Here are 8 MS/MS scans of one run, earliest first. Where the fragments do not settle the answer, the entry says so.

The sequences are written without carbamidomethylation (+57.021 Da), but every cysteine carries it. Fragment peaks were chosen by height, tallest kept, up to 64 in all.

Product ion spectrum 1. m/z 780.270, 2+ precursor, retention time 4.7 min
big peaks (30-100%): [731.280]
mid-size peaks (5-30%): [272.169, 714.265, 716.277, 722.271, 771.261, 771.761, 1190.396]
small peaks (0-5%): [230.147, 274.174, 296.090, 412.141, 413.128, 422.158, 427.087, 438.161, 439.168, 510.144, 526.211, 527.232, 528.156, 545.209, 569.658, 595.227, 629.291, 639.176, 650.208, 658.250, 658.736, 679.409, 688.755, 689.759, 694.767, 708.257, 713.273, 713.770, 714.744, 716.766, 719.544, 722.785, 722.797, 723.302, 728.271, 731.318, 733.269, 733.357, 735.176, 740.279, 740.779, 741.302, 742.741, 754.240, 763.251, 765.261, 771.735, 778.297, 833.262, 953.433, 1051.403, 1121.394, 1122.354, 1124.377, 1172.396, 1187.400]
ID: GS[+79.9663]PSSYNSSSSS[+79.9663]PR (prob. 0.30); else GSPS[+79.9663]SYNSSSSS[+79.9663]PR (prob. 0.25); else GSPSS[+79.9663]YNSSSSS[+79.9663]PR (prob. 0.15); else other (prob. 0.30)
Fragment assignments under the best match:
mz,ion
272.17,y2
439.17,y3
526.21,y4
527.23,y10-H3PO4 2+
595.23,y5-H2O
731.28,p-H3PO4 2+
771.26,p-H2O 2+
771.76,p-NH3 2+
1121.39,b11
1190.40,b12-H3PO4

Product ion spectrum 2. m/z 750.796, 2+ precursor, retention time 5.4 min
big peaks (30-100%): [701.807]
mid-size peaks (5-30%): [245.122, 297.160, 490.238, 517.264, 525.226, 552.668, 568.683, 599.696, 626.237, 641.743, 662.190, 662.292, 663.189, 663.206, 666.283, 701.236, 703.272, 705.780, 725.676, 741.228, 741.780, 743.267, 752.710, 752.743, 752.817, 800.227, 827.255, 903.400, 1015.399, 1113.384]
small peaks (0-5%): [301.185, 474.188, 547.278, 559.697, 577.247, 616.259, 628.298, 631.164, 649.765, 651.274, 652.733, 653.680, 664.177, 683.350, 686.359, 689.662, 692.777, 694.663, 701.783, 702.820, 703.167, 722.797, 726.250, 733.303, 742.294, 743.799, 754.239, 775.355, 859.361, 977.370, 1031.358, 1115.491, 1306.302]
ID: RAS[+79.9663]EDSEEEPSGK (prob. 0.45); else RASEDS[+79.9663]EEEPSGK (prob. 0.40)
Protein match: MICAL-like protein 2 (MICALL2, Q8IY33)
Organism: Homo sapiens
Fragment assignments under the best match:
mz,ion
517.26,y5
628.30,y6-H2O
701.81,p-H3PO4 2+
726.25,b6
741.78,p-H2O 2+
742.29,p-NH3 2+
775.36,y7
1015.40,b9-H3PO4
1113.38,b9

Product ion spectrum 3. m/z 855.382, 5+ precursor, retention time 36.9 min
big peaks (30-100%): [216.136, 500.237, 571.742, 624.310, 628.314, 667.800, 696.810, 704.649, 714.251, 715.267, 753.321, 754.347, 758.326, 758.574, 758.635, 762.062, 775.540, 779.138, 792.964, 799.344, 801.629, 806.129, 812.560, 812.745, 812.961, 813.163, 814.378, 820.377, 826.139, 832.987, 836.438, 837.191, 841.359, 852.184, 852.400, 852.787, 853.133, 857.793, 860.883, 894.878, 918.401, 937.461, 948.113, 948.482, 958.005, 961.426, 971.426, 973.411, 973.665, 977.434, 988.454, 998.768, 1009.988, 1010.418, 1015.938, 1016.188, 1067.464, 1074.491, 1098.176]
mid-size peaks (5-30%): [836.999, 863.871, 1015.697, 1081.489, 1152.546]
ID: SKPAPSESAGY[+79.9663]GIPLKDGDEKTDEEAEGPYSDNEMLTHK (prob. 0.30); else SKPAPS[+79.9663]ESAGYGIPLKDGDEKTDEEAEGPYSDNEMLTHK (prob. 0.10); else S[+79.9663]KPAPSESAGYGIPLKDGDEKTDEEAEGPYSDNEMLTHK (prob. 0.10); else SKPAPSES[+79.9663]AGYGIPLKDGDEKTDEEAEGPYSDNEMLTHK (prob. 0.10); else other (prob. 0.40)
Fragment assignments under the best match:
mz,ion
216.14,b2
667.80,y11 2+
860.88,y15 2+
918.40,b26 3+
961.43,b27 3+
1074.49,y9

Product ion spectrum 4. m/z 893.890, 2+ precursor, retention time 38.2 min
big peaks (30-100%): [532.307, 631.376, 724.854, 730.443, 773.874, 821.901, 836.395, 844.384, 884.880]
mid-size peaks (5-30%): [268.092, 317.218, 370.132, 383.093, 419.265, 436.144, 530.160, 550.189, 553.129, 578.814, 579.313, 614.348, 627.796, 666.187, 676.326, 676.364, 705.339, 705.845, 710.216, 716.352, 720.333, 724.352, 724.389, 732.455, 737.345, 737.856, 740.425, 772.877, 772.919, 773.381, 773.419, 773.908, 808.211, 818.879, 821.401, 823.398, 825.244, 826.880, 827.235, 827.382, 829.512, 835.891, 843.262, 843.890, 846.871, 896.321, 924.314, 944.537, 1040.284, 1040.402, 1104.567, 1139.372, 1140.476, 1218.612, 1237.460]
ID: QSS[+79.9663]GENCDVVVNTLGK (prob. 0.70); else QS[+79.9663]SGENCDVVVNTLGK (prob. 0.25)
Protein match: Polymeric immunoglobulin receptor (PIGR, P01833)
Organism: Homo sapiens
Fragment assignments under the best match:
mz,ion
317.22,y3
383.09,b3
532.31,y5
614.35,y6-NH3
631.38,y6
730.44,y7
737.35,y14-H3PO4 2+
829.51,y8
884.88,p-H2O 2+
944.54,y9
1104.57,y10
1139.37,b10-NH3
1218.61,y11
1237.46,b11-H2O

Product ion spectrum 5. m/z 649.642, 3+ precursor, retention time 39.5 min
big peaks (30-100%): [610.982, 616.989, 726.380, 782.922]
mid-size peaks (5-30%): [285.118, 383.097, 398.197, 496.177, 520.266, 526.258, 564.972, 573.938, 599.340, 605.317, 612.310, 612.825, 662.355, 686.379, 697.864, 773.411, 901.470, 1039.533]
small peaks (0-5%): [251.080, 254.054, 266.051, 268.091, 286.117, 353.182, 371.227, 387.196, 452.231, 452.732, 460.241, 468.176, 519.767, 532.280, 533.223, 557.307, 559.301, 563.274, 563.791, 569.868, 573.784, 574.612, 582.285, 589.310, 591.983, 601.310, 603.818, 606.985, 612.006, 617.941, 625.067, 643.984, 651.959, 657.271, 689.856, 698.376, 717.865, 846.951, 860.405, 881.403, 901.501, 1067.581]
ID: S[+79.9663]SQIGAVVSHQSSVIPDR (prob. 0.70); else SS[+79.9663]QIGAVVSHQSSVIPDR (prob. 0.30)
Protein match: Pyridoxine-5'-phosphate oxidase (PNPO, Q9NVS9)
Organism: Homo sapiens
Fragment assignments under the best match:
mz,ion
285.12,b3-H3PO4
383.10,b3
387.20,y3
398.20,b4-H3PO4
496.18,b4
519.77,y9 2+
526.26,b6-H3PO4
564.97,y16 3+
582.29,b12-H3PO4 2+
603.82,y11-H2O 2+
616.99,p-H3PO4 3+
662.36,y12 2+
686.38,y6
697.86,y13 2+
717.87,y14-NH3 2+
726.38,y14 2+
773.41,y7
782.92,y15 2+
846.95,y16 2+
901.47,y8

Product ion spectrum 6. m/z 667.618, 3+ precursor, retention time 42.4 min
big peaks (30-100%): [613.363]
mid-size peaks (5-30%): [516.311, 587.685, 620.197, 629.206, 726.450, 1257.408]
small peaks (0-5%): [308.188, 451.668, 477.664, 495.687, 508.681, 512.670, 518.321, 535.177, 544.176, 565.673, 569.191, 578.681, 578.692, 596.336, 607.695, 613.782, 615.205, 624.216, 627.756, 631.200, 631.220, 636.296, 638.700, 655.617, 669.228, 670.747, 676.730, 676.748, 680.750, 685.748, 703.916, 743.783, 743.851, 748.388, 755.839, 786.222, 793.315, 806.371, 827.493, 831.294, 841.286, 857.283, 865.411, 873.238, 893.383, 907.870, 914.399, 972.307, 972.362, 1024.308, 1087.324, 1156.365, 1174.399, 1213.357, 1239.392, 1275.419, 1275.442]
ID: SQSSHSY[+79.9663]DDSTLPLIDR (prob. 0.75); else SQS[+79.9663]SHSYDDSTLPLIDR (prob. 0.05); else SQSSHS[+79.9663]YDDSTLPLIDR (prob. 0.05); else SQSS[+79.9663]HSYDDSTLPLIDR (prob. 0.05)
Protein match: Catenin delta-1 (CTNND1, O60716)
Organism: Homo sapiens
Fragment assignments under the best match:
mz,ion
516.31,y4
544.18,b9 2+
578.68,b10-H2O 2+
587.69,b10 2+
596.34,y5-NH3
613.36,y5
629.21,b11-H2O 2+
685.75,b12-H2O 2+
726.45,y6
827.49,y7
857.28,b7
893.38,y15 2+
972.31,b8
1087.32,b9
1156.37,b10-H2O
1257.41,b11-H2O
1275.42,b11

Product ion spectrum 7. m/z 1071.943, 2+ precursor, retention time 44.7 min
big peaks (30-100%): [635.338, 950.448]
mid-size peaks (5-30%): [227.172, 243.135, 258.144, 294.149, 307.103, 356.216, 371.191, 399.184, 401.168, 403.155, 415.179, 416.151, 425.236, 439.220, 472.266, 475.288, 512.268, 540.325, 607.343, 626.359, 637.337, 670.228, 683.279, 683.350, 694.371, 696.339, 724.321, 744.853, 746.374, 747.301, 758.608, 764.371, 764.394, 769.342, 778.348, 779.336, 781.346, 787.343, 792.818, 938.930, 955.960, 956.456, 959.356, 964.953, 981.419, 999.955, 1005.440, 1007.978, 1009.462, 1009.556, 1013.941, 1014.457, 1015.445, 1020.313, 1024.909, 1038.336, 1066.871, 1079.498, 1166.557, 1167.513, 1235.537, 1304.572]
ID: LLESSLS[+79.9663]S[+79.9663]SEGEEPVEYK (prob. 0.25); else LLES[+79.9663]SLSS[+79.9663]SEGEEPVEYK (prob. 0.20); else LLESS[+79.9663]LSS[+79.9663]SEGEEPVEYK (prob. 0.15); else LLES[+79.9663]SLS[+79.9663]SSEGEEPVEYK (prob. 0.05); else other (prob. 0.35)
Fragment assignments under the best match:
mz,ion
227.17,b2
356.22,b3
425.24,b4-H2O
439.22,y3
512.27,b5-H2O
635.34,y5
746.37,y6-H2O
764.39,y6
950.45,y8
959.36,b8-H2O
1079.50,y9
1235.54,y11-H3PO4

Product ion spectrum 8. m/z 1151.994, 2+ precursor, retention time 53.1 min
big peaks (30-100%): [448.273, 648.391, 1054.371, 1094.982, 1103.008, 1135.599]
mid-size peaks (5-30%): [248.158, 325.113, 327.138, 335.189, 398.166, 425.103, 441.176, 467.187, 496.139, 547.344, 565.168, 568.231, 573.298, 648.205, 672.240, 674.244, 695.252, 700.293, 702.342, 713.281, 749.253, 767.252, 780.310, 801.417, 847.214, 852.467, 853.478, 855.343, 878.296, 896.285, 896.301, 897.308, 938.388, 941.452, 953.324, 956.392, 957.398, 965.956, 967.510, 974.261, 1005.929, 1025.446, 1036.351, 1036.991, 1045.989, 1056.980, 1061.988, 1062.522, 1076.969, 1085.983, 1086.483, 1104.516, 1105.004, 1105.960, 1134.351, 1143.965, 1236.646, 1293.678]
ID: S[+79.9663]ESQEEMLQVFNVETHTSK (prob. 0.85); else other (prob. 0.15)
Molecular formula: C93H148N25O39PS
Theoretical neutral mass: 2301.9825 Da
Intensity explained: 11%
Protein match: HEAT repeat-containing protein 1 (HEATR1, Q9H583)
Organism: Homo sapiens
Residues whose order the peaks leave open: S1-V10, F11-N12, T15-H16, T17-K19
Fragment assignments:
mz,ion
335.19,y3
573.30,y5
702.34,y6
801.42,y7
1062.52,y9
1103.01,p-H3PO4 2+

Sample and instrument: The sample was sourced from Homo sapiens. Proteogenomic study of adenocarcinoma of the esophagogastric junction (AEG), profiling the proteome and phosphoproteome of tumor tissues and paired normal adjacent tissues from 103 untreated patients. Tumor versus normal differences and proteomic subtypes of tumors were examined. The sample was digested using trypsin. Spectra were acquired on autoflex.